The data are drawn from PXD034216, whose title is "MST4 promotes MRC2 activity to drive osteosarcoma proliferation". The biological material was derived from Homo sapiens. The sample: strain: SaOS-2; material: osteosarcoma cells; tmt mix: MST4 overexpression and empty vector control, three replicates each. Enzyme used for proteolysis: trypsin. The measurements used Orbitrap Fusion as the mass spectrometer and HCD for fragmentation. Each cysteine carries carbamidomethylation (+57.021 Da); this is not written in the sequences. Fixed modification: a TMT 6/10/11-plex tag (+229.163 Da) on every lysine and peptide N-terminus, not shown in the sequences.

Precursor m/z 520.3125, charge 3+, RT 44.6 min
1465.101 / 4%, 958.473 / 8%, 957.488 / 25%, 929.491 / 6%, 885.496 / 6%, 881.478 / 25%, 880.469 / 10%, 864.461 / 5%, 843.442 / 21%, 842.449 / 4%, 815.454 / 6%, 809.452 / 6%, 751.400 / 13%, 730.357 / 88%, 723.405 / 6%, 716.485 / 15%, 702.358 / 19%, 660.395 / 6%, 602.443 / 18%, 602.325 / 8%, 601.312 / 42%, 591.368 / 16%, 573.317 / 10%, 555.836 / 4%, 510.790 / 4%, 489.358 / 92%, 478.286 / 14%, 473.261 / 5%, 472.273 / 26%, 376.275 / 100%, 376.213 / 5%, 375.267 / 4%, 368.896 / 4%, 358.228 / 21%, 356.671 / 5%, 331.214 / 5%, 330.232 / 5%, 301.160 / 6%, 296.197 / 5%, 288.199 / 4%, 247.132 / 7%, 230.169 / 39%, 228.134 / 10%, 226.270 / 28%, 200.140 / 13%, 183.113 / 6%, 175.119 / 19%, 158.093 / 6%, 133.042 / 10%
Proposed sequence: QNEELNLLK - firm
Molecular formula: C63[13C]8H121N15[15N]2O21
Monoisotopic mass: 1557.9132 Da
Share of listed intensity explained: 68%
Backbone bonds with an ion: 8 of 8
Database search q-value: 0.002
Protein: Kinectin (KTN1, Q86UP2)
Position in protein: 1251-1259
Taxon: Homo sapiens
Precursor neutral mass: 1557.916 Da
Marked peaks: int LN-CO (200.140), int LN (228.134), cleaved tag (230.169), a1 (330.232), b1 (358.228), y1 (376.275), b2 (472.273), y2 (489.358), a3 (573.317), b3 (601.312), y3 (602.443), a4 (702.358), y4 (716.485), b4 (730.357), b5 (843.442), a6 (929.491), b6 (957.488)